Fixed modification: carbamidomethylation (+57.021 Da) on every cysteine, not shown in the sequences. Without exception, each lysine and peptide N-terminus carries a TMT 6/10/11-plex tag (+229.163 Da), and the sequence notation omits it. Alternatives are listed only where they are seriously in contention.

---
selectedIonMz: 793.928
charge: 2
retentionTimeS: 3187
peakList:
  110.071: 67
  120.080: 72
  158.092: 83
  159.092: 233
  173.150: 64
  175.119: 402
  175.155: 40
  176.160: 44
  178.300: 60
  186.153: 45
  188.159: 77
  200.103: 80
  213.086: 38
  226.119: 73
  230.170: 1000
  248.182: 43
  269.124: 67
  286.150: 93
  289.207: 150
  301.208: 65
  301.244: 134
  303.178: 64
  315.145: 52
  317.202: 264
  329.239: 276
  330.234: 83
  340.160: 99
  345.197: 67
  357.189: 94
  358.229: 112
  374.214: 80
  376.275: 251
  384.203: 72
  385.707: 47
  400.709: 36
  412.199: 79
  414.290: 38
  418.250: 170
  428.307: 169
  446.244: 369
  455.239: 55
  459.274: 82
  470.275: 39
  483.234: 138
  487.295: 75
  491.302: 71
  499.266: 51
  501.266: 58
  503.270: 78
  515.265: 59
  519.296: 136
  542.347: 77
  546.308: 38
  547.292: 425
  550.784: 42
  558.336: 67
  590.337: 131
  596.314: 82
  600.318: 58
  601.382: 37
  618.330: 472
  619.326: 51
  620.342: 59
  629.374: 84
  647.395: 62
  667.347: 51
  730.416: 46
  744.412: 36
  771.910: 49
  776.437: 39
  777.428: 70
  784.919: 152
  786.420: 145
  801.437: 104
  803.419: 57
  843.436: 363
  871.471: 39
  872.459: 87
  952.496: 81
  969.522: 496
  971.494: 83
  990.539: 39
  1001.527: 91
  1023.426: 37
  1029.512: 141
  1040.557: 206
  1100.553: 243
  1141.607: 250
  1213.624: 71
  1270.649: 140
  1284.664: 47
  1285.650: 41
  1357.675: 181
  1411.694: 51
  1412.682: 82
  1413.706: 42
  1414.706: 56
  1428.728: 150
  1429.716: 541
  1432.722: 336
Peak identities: {"158.092": "y1-NH3", "159.092": "W immonium", "175.119": "y1", "200.103": "internal-AQ", "226.119": "internal-PAG", "230.170": "cleaved tag", "286.150": "y2-NH3", "289.207": "a1", "303.178": "y2", "315.145": "internal-AGW", "317.202": "b1", "357.189": "y3-NH3", "374.214": "y3", "412.199": "internal-PAGW", "418.250": "a2", "446.244": "b2", "470.275": "y4-NH3", "483.234": "internal-PAGWA", "487.295": "y4", "519.296": "a3", "547.292": "b3", "558.336": "y5", "596.314": "internal-PAGWAL", "600.318": "b4-H2O", "618.330": "b4", "744.412": "y6", "784.919": "precursor-H2O^2+", "786.420": "b6", "801.437": "y7", "843.436": "b7", "872.459": "y8", "952.496": "y9-NH3", "969.522": "y9", "1001.527": "a8", "1029.512": "b8", "1040.557": "y10", "1100.553": "b9", "1141.607": "y11", "1213.624": "b10", "1270.649": "y12", "1284.664": "b11"}
Likeliest peptide: SETAPAGWALAQR
How sure: almost certain, 99%
Chemical formula: C67[13C]4H112N19[15N]O21 | Share of listed intensity explained: 59% | Bond coverage: 12 of 12 | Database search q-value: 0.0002 | Protein match: Serine/threonine-protein kinase WNK2 (Wnk2, Q3UH66) | Observed mass: 1585.841 Da | Stretches of unproven order: none

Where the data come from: The study covers Homo sapiens and Mus musculus. Sample details: method: TMT isobaric labelling, high pH reversed-phase fractionation, nanoLC-MS/MS DDA; fraction: fraction 10. Proteins were proteolysed with trypsin. The technique used to fragment the peptides was HCD.